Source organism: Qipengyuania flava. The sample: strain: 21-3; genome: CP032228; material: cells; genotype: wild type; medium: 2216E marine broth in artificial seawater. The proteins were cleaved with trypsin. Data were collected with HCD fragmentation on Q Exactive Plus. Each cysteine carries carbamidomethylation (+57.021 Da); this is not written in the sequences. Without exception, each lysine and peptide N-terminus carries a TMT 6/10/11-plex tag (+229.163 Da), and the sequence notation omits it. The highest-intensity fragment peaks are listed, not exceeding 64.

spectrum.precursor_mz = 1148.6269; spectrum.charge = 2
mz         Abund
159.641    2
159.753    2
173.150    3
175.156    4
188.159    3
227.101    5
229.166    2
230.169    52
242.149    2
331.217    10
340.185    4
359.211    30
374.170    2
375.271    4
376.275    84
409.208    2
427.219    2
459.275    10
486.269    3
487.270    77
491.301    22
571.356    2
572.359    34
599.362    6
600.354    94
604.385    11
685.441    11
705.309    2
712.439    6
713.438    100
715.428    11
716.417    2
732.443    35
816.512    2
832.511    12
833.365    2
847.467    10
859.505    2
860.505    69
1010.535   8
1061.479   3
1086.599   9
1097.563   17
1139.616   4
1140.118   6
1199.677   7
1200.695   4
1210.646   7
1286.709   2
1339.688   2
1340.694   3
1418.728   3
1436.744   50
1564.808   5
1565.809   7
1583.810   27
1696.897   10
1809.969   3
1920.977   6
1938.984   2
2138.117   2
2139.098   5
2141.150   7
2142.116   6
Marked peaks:
y1 +K: 376.28
y2 +D: 491.30
y3 +I: 604.39
y4 +Q: 732.44
y5 +D: 847.47
y6 +Y: 1010.54
y7 +S: 1097.56
y8 +I: 1210.65
y9 +E: 1339.69
y10 +P: 1436.74
y11 +F: 1583.81
y12 +I: 1696.90
y13 +I: 1809.97
b1 +E: 359.21
b2 +Q: 487.27
b3 +I: 600.35
b4 +I: 713.44
b5 +F: 860.51
b7 +PE: 1086.60
b8 +I: 1199.68
b9 +S: 1286.71
b11 +YD: 1564.81
b14 +QID: 1920.98
y10-H2O: 1418.73
y11-H2O: 1565.81
a1: 331.22
a2: 459.28
a3: 572.36
a4: 685.44
a5: 832.51
p-H2O++: 1139.62
p-NH3++: 1140.12
internal PE: 227.10
internal QI: 242.15
internal PEI: 340.19
internal FPE: 374.17
internal PEIS: 427.22
internal PEISYD: 705.31
whole tag: 230.17
y9 13C: 1340.69
Putative peptide: EQIIFPEISYDQIDK
Confidence: very strong
Modified residues: only the fixed ones | Theoretical neutral mass: 2295.2404 Da | Share of listed intensity explained: 91% | Cleavages seen: 14 of 14 | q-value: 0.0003 | Protein's organism: Qipengyuania flava